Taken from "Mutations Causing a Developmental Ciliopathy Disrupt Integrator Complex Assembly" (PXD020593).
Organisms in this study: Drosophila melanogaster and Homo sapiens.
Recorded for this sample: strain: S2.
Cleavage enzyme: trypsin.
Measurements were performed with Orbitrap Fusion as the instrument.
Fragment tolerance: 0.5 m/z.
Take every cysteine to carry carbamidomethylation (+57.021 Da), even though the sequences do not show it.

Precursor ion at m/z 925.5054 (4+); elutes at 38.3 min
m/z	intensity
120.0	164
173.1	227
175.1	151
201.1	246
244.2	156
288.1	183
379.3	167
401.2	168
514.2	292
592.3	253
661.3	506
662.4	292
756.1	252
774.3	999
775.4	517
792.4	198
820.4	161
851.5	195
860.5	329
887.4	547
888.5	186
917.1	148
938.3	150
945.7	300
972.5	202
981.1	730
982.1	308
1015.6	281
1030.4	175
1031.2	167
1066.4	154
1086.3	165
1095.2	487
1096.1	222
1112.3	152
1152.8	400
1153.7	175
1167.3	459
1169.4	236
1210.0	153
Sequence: LSTDSCPTHLAVLDEVAAVHPTLQQQILFLLIR, probability 99%
Theoretical neutral mass: 3697.9866 Da; Error: +1.6 ppm; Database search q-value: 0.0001; Taxon: Drosophila melanogaster
Fragment matches:
y1	175.1
y2	288.1
y3	401.2
y4	514.2
y5	661.3
y6	774.3
y7	887.4
y8	1015.6
y13^2	792.4
y14^2	860.5
y16^2	945.7
y17^2	981.1
y18^2	1030.4
y19^2	1095.2
y20^2	1152.8
y31^3	1167.3
b10	1112.3
b11^2	592.3
b15^2	820.4
b26^3	938.3
a2	173.1
b2 or y3^2	201.1
y17-17^2 or y17-18^2	972.5
F immonium	120.0
y6 M+1	775.4
y7 M+1	888.5